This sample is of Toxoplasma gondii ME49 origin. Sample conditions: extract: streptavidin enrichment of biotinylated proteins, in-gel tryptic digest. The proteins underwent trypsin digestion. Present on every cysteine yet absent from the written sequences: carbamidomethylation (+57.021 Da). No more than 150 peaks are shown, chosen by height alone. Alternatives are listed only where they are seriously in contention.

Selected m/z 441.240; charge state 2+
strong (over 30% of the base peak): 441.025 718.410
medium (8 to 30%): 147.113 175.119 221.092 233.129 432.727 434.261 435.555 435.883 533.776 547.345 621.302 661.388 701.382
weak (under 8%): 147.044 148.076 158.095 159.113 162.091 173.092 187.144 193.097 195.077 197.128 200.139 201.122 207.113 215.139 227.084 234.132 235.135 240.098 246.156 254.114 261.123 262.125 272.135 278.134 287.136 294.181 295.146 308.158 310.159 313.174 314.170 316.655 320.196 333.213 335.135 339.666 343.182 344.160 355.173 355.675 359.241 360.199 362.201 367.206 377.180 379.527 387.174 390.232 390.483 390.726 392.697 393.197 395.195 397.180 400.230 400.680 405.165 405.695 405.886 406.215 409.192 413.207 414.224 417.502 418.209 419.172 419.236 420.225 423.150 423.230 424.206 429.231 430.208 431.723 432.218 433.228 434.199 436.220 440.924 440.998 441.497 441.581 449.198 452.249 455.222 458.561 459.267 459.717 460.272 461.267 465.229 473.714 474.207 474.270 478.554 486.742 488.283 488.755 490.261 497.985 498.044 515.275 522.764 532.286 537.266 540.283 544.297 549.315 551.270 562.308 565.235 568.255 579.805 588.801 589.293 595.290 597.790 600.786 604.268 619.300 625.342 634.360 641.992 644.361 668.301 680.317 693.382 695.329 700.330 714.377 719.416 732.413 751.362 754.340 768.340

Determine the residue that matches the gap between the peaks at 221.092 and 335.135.
Between the peaks lies a gap of 114.043, matching asparagine (N), for which the residue mass is 114.043.

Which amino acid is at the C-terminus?
K = lysine.

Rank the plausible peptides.
#1 YGNITSVK - 0.99

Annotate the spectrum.
y1 147.113
a2 193.097
b2 221.092
y3 333.213
b3 335.135
b4-H2O 430.208
precursor-NH3^2 432.727
precursor-NH3^2 isotope 433.228
y4 434.261
y5 547.345
y6-NH3 644.361
y6 661.388
y7-NH3 701.382
y7 718.410
y7 isotope 719.416

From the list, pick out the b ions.
b2 and b3.

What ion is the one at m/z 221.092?
For m/z 221.092, the assignment is b2: the first 2 residues (YG), charge 1+.

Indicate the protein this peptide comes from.
RNA recognition motif-containing protein (TGME49_240710, S8FAJ1), residues 203 to 210.

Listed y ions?
y1, y3, y4, y5, y6 and y7.